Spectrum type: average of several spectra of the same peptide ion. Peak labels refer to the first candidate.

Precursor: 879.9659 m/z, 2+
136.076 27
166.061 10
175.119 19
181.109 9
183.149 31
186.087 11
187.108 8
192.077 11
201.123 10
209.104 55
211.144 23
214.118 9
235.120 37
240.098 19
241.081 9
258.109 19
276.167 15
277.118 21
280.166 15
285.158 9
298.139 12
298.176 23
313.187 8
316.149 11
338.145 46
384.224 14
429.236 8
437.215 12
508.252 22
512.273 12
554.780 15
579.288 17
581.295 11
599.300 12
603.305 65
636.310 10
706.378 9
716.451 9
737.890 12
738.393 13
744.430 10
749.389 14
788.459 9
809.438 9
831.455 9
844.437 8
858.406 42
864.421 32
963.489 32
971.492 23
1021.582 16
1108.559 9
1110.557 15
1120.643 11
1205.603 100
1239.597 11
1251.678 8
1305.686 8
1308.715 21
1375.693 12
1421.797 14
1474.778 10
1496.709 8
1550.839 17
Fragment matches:
- y11, 1205.603
- y11(2+), 603.305
- y8, 858.406
- y9, 971.492
- y1, 175.119
- y2, 276.167
- y10(2+), 554.780
- b4, 384.224
- y14(2+) 13C, 738.393
- y14(2+), 737.890
- b2, 186.087
- y14, 1474.778
- b3, 285.158
- y10, 1108.559
- int(NVV), 313.187
Rank 1: ANVVAVPHIGSATHETR
How sure: 99%
Molecular formula: C75H123N25O24
Share of listed intensity explained: 32%
Order taken from the database: A1-N2, A5-V6, G10-E15

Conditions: The origin of the sample is Escherichia coli. The data were collected using HCD fragmentation.